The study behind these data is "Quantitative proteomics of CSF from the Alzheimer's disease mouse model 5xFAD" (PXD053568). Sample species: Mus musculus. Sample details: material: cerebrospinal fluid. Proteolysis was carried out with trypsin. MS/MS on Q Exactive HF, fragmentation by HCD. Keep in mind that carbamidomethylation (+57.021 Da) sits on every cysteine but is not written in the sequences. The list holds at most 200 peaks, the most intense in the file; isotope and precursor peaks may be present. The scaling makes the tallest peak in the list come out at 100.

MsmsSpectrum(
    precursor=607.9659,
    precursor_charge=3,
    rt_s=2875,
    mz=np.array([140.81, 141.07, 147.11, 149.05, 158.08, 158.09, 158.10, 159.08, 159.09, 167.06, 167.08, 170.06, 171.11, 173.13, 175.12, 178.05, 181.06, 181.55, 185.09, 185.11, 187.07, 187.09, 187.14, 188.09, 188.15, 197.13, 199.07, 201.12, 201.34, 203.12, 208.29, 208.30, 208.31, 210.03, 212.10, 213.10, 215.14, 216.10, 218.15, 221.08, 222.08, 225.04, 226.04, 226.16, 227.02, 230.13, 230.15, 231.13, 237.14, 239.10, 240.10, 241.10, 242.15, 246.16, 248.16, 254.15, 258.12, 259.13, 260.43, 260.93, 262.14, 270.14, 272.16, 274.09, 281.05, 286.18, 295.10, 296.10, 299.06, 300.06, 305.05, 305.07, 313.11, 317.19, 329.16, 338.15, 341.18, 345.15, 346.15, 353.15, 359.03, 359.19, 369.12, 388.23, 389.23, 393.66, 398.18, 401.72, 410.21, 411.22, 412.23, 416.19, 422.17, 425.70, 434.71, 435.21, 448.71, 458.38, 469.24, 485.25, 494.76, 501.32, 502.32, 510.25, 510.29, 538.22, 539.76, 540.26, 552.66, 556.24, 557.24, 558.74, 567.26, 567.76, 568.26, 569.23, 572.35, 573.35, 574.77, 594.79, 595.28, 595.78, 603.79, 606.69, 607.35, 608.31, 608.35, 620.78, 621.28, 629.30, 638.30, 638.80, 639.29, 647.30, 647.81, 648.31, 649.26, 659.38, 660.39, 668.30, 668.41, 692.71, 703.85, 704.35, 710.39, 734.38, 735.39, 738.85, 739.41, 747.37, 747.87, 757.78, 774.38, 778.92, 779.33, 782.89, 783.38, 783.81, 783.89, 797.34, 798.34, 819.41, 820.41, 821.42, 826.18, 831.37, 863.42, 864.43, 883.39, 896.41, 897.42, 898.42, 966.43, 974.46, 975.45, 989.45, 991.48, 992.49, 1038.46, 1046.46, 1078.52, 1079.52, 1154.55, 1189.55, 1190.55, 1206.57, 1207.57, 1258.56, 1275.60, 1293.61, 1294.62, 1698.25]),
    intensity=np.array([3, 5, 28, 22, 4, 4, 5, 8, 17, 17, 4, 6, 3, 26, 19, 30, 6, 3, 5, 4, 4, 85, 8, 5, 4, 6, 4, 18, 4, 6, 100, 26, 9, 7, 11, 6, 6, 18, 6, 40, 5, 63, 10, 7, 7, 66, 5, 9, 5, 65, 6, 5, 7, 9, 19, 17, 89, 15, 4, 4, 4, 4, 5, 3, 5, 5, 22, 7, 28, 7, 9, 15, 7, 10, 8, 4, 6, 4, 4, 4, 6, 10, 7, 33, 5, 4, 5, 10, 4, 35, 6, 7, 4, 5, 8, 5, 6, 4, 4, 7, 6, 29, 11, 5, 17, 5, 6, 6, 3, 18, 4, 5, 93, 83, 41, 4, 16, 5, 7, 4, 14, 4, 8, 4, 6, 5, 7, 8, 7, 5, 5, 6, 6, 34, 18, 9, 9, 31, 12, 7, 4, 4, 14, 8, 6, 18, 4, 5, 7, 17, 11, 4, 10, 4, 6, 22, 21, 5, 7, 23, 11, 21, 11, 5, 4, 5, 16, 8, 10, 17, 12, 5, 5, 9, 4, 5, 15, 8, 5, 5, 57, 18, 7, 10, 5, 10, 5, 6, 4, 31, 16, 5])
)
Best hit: AWASISQSQESHVYTK (high, 99%)
Mass error: +3.6 ppm; Protein's organism: Mus musculus; Specificity: one end was not made by the enzyme
Marked peaks: {"147.11": "y1", "159.09": "imm. W", "230.13": "a2", "230.15": "y2-H2O", "231.13": "a2 isotope", "248.16": "y2", "254.15": "int(ASI-H2O)", "258.12": "b2", "259.13": "b2 isotope", "272.16": "int(ASI)", "329.16": "b3", "359.19": "int(ASIS)", "398.18": "b4-H2O", "411.22": "y3", "412.23": "y3 isotope", "416.19": "b4", "510.29": "y4", "539.76": "y9++", "540.26": "y9++ isotope", "594.79": "y10-H2O++", "595.28": "y10-NH3++", "595.78": "y10-NH3++ isotope", "603.79": "y10++", "638.30": "y11-H2O++", "638.80": "y11-NH3++", "647.30": "y11++", "647.81": "y11++ isotope", "648.31": "y11++ 2nd isotope", "703.85": "y12++", "704.35": "y12++ isotope", "734.38": "y6", "735.39": "y6 isotope", "738.85": "y13-NH3++", "747.37": "y13++", "747.87": "y13++ isotope", "782.89": "y14++", "783.38": "y14++ isotope", "783.89": "y14++ 2nd isotope", "863.42": "y7", "864.43": "y7 isotope", "974.46": "y8-NH3", "991.48": "y8", "992.49": "y8 isotope", "1078.52": "y9", "1079.52": "y9 isotope", "1189.55": "y10-NH3", "1190.55": "y10-NH3 isotope", "1206.57": "y10", "1207.57": "y10 isotope", "1275.60": "y11-H2O", "1293.61": "y11", "1294.62": "y11 isotope"}